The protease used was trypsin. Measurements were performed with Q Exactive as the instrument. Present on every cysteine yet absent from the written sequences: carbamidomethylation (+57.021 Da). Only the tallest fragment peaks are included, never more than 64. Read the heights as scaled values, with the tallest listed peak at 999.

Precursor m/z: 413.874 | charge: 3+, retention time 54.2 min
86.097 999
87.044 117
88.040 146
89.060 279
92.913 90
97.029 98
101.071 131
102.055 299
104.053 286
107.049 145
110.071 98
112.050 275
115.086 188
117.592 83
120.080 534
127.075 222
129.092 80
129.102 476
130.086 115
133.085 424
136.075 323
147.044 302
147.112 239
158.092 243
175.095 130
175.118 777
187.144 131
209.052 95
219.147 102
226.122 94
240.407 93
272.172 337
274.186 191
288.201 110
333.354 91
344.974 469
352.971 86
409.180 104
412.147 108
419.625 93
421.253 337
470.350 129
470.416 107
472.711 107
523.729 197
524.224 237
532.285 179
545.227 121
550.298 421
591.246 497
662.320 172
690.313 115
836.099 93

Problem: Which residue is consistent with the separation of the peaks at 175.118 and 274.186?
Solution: The gap amounts to 99.068; the matching residue is valine (V) at residue mass 99.068.

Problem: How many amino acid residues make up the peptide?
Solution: Its length is 10 residues.

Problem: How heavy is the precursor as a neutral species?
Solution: Neutral mass: 1238.600 Da; formula: (m/z − 1.00728) × 3.

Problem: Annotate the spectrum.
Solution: 88.040 is a1, 102.055 is immonium E, 120.080 is immonium F, 158.092 is y1-NH3, 175.118 is y1, 274.186 is y2, 421.253 is y3, 532.285 is y4-H2O, 550.298 is y4, 591.246 is b5, 662.320 is a6, 690.313 is b6

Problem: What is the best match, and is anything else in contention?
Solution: DDRFGVEFVR (confidence 99%)